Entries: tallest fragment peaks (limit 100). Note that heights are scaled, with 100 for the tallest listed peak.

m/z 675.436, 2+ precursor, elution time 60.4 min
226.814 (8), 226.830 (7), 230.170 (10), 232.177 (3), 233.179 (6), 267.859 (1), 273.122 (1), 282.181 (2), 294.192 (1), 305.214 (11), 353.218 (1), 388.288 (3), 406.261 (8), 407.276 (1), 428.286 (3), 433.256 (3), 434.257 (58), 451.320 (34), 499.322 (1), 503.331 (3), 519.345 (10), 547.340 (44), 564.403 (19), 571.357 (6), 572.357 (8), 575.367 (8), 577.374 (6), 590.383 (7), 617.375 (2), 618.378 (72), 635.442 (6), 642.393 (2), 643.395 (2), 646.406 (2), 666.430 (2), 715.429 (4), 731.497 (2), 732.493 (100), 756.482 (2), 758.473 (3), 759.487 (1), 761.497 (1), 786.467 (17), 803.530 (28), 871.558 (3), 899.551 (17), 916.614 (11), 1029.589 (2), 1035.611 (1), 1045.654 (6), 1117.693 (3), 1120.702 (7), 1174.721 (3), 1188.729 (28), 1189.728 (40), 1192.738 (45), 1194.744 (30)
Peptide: (+304.21)-EIAPALK(+304.21) [0.99]
Mods: a TMTpro tag on the N-terminus and a TMTpro tag on K7; Formula: C50[13C]14H110N10[15N]4O16; Monoisotopic mass: 1348.8575 Da; Bonds covered: 6 of 6; Protein's organism: Bdellovibrio bacteriovorus; Neutral mass: 1348.857 Da; Order not fixed by the main ion series: none
Marked peaks: 732.493 -> y4, 618.378 -> b3, 434.257 -> b1, 547.340 -> b2, 451.320 -> y1, 803.530 -> y5, 564.403 -> y2, 786.467 -> b5, 899.551 -> b6, 305.214 -> cleaved tag, 916.614 -> y6, 519.345 -> a2, 406.261 -> a1, 590.383 -> a3, 635.442 -> y3, 715.429 -> b4, 871.558 -> a6, 758.473 -> a5, 666.430 -> precursor-H2O 2+, 282.181 -> internal IAP, 353.218 -> internal IAPA

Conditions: The material is from Bdellovibrio bacteriovorus HD100. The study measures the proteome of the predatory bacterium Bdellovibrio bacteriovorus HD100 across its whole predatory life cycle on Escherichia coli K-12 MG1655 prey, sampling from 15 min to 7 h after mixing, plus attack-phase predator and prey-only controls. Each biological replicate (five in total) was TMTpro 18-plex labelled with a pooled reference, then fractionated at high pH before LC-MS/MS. Sample conditions: strain: HD100 and K-12 MG1655; material: cell pellet; genotype: wild type; medium: Ca/HEPES buffer. Digest: trypsin. Which instrument? Orbitrap Fusion Lumos.